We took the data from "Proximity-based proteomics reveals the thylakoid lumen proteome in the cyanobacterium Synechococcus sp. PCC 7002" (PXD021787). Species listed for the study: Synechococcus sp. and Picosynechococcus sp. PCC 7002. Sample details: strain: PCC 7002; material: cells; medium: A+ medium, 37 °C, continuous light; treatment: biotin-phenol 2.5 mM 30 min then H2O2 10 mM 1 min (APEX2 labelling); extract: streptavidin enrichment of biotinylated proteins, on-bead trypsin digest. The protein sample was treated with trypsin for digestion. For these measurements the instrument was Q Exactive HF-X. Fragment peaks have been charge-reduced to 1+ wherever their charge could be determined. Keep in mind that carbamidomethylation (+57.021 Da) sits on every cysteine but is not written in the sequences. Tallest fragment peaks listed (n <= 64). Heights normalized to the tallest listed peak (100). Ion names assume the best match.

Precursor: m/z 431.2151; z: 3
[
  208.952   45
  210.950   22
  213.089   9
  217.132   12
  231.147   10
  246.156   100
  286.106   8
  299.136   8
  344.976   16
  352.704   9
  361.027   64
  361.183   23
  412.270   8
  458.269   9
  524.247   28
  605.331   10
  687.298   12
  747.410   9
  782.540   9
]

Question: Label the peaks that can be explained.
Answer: 246.156: y2+, 361.183: y3+, 524.247: y4+, 605.331: b5+

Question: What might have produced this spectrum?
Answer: KVETFYYDAR
Est. probability: 99%

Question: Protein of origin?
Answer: Protein translocase subunit SecA (secA, B1XL02, Picosynechococcus sp.), residues 729 to 738.